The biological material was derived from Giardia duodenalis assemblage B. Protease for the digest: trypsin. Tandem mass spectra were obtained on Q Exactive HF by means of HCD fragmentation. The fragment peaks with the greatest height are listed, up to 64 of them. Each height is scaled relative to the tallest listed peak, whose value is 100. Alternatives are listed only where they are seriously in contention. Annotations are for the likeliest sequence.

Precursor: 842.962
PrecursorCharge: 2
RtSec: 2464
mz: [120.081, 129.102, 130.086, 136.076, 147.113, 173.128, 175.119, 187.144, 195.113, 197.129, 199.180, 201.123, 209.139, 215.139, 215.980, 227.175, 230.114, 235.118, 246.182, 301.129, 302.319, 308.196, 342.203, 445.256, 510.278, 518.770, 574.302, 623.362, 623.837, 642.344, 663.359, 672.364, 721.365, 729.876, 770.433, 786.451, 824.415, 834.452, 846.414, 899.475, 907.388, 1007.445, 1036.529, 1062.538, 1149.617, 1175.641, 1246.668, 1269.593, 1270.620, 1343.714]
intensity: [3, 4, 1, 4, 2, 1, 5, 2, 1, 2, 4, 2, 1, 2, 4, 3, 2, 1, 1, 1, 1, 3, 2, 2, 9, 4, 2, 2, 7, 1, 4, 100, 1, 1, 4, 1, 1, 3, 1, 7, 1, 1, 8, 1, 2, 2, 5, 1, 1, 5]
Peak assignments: 175.119 = y1, 510.278 = y4, 623.362 = y5, 770.433 = y6, 899.475 = y7, 1036.529 = y8, 518.770 = y8^2+, 1149.617 = y9, 1246.668 = y10, 623.837 = y10^2+, 1343.714 = y11, 672.364 = y11^2+, 729.876 = y12^2+, 227.175 = b2, 342.203 = b3, 786.451 = b7, 1175.641 = b10, 663.359 = y11-H2O^2+, 721.365 = y12-NH3^2+, 199.180 = a2, 834.452 = parent-NH3^2+, 195.113 = internal-PP, 235.118 = internal-PH, 308.196 = internal-PPL, 445.256 = internal-PPLH, 574.302 = internal-PPLHE, 120.081 = immonium F
Call: LLDPPLHEFLPHTR
Probability correct: 0.99
Modifications: none
Matched intensity: 82%
Backbone bonds with an ion: 10 of 13
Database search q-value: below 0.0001
Measured neutral mass: 1683.909 Da
Order not fixed by the main ion series: P11-T13